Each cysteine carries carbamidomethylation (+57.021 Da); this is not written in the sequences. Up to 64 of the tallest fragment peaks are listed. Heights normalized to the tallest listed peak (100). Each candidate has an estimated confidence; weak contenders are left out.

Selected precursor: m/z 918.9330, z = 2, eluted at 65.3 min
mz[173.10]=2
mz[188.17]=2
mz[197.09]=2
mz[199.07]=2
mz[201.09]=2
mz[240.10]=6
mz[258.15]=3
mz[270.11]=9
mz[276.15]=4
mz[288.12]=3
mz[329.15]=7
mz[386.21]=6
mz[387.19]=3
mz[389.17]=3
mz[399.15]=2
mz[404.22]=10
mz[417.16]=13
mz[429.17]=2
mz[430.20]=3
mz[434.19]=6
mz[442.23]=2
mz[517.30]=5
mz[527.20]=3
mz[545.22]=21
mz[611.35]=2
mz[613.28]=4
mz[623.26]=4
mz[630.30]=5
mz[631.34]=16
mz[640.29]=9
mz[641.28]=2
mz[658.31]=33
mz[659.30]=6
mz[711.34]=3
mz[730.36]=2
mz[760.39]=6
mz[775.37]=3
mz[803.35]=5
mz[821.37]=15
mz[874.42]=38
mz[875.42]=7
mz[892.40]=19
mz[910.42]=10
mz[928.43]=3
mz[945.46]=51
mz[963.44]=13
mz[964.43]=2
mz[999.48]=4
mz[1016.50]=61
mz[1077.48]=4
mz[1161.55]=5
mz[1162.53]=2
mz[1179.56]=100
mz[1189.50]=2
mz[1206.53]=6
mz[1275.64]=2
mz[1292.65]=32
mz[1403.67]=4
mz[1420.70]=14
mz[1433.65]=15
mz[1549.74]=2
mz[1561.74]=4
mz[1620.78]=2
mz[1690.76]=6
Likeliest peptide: DTAEQIYAANENLQEK 99%
Calculated mass: 1835.8537 Da | Mass error: -1.2 ppm | Share of listed intensity explained: 89% | Backbone bonds with an ion: 14 of 15 | Order not fixed by the main ion series: D1-T2
Explained peaks:
y10	1179.56
y9	1016.50
y8	945.46
y7	874.42
b6	658.31
y11	1292.65
b5	545.22
b8	892.40
y5	631.34
b13	1433.65
b7	821.37
y12	1420.70
b9	963.44
b4	417.16
p-NH3++	910.42
y3	404.22
b6-H2O	640.29
b3-H2O	270.11
b11	1206.53
y6	760.39
b15	1690.76
y3-H2O	386.21
y10-H2O	1161.55
y4	517.30
b7-H2O	803.35
y9-NH3	999.48
b14	1561.74
y12-NH3	1403.67
y2	276.15
b10	1077.48
b5-H2O	527.20
y8-NH3	928.43
y13++	775.37
b3	288.12
y2-H2O	258.15
y3-NH3	387.19
b6-NH3	641.28
y10-NH3	1162.53
b4-H2O	399.15
int. ANEN	429.17
y11-NH3	1275.64
y13	1549.74
y14	1620.78
b2-H2O	199.07
b11-NH3	1189.50

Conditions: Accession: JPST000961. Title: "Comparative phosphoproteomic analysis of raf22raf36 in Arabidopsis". Species of origin: Arabidopsis thaliana. Digestion was done with trypsin. Acquired on TripleTOF 5600.